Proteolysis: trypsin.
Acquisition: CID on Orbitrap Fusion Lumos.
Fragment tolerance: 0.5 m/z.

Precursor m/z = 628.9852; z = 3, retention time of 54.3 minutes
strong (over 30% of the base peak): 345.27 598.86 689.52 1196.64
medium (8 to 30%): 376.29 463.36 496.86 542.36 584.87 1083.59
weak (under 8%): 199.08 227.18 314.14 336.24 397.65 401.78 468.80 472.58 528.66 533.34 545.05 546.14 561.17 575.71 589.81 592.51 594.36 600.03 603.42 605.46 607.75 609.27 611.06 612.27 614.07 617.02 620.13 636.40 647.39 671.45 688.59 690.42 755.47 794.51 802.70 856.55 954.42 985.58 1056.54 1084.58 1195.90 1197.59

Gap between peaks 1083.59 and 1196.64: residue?
A residue mass of 113.08, that of leucine or isoleucine (L/I), matches the observed gap of 113.05.

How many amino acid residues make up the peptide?
The peptide has 12 residues.

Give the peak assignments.
376.29 y(1) +K[TMT6plex] | 463.36 y(2) +S | 592.51 y(3) +E | 689.52 y(4) +P | 345.27 y(4)^2 | 401.78 y(5)^2 +I | 636.40 b(3) +[TMT6plex]-NYE | 794.51 b(5) +GT | 1083.59 b(7) +C[Carbamidomethyl]E | 542.36 b(7)^2 | 1196.64 b(8) +I | 598.86 b(8)^2 | 755.47 b(11)^2 +PES | 533.34 b(7)-H2O^2 | 589.81 b(8)-H2O^2 | 690.42 y(4) iso1 | 1084.58 b(7) iso1 | 1197.59 b(8) iso1

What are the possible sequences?
[TMT6plex]-NYEGTC[Carbamidomethyl]EIPESK[TMT6plex] (99%)